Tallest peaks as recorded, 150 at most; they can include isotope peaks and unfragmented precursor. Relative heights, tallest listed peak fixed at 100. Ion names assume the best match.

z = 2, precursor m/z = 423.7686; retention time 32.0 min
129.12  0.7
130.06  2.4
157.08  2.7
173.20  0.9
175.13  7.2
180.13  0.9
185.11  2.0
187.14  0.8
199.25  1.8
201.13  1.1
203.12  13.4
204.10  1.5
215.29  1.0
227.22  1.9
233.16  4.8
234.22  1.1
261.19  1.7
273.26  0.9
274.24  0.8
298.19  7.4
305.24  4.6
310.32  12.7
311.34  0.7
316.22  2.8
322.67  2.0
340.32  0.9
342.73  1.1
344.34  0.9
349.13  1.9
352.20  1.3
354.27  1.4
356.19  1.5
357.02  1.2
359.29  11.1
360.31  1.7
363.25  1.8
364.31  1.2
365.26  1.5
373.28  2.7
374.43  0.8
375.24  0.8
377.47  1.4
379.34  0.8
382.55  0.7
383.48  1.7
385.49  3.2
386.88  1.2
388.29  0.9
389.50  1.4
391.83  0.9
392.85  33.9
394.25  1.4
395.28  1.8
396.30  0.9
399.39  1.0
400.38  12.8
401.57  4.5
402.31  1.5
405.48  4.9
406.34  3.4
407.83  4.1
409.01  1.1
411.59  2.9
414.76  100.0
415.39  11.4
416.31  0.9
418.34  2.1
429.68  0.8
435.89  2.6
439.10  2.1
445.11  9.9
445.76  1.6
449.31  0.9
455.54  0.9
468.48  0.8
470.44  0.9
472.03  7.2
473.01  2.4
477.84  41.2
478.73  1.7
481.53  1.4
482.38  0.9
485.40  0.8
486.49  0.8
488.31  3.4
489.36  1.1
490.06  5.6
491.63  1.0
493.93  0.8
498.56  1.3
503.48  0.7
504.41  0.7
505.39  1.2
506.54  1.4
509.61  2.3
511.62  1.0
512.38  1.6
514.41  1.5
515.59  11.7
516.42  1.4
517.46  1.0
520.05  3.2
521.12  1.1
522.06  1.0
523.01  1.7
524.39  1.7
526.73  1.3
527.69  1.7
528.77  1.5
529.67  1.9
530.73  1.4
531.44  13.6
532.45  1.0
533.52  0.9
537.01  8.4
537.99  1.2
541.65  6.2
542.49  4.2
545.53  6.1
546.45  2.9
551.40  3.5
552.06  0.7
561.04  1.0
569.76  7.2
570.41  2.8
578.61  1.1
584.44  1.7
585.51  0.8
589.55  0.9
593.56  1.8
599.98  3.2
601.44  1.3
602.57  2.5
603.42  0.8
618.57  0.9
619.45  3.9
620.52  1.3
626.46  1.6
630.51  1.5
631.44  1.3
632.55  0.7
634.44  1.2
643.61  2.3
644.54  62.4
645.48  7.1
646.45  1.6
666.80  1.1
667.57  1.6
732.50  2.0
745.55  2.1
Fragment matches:
| m/z | ion |
|---|---|
| 175.13 | a2 |
| 185.11 | b2-H2O |
| 203.12 | b2 |
| 298.19 | b3-H2O |
| 305.24 | y3 |
| 316.22 | b3 |
| 400.38 | y4-H2O |
| 401.57 | y4-H2O 13C |
| 414.76 | precursor-H2O(2+) |
| 418.34 | y4 |
| 531.44 | y5 |
| 532.45 | y5 13C |
| 643.61 | b6 |
| 644.54 | y6 |
| 645.48 | y6 13C |
| 745.55 | y7 |
Call: TTLLLTGK [secure]
Theoretical neutral mass: 845.5222 Da
Intensity explained: 40%
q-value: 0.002
Measured neutral mass: 845.523 Da
Stretches of unproven order: G7-K8

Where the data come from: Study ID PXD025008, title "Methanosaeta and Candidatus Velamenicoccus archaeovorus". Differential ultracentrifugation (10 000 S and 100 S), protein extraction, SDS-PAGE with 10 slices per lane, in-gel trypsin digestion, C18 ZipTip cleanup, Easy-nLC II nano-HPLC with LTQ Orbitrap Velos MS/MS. Experimental condition: run type: fraction series; organism: Methanosaeta and Candidatus Velamenicoccus archaeovorus (enrichment culture); material: cells; medium: methanogenic medium with limonene as carbon source; fraction: gel slice 10. Proteins were digested with trypsin. The peptide ions were fragmented by CID; the mass spectrometer was LTQ Orbitrap Velos. Fragment masses are of low resolution, good to about 0.5 m/z.